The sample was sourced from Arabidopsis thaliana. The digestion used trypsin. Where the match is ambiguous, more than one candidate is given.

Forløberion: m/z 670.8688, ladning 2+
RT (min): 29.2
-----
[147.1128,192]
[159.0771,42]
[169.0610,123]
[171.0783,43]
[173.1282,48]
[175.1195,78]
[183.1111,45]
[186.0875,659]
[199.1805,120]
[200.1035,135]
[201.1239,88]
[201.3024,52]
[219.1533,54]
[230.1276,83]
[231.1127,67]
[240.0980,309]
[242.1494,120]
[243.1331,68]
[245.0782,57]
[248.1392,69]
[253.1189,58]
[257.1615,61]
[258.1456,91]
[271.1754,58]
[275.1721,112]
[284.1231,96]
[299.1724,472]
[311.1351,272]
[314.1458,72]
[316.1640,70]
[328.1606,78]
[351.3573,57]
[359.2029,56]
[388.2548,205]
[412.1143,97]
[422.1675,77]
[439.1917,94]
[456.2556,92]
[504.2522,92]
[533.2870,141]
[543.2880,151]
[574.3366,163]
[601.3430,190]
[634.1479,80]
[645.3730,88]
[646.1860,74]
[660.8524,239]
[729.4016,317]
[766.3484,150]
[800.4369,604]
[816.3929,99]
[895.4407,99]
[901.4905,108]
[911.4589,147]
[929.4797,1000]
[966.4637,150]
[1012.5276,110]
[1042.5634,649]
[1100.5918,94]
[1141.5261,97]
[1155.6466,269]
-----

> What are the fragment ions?
y1 +R (175.1195); y5 (601.3430); y6 +Q (729.4016); y7 +A (800.4369); y8 +E (929.4797); y9 +L (1042.5634); y10 +L (1155.6466); b2 +GQ (186.0875); b3 +L (299.1724); b2-NH3 (169.0610); a3 (271.1754); internal AQ (200.1035); internal QL (242.1494); internal LE (243.1331); internal AQN (314.1458)

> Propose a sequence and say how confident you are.
GQLLEAQNAQLR
Est. probability: 0.99

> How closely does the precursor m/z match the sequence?
We calculate m/z 670.8677, so the error is +1.7 ppm.

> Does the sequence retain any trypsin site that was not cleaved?
Count: 0.

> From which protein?
SET domain-containing protein (At1g01920, F4HU79), residues 369 to 380; the same sequence is also encoded elsewhere (other genes: 2).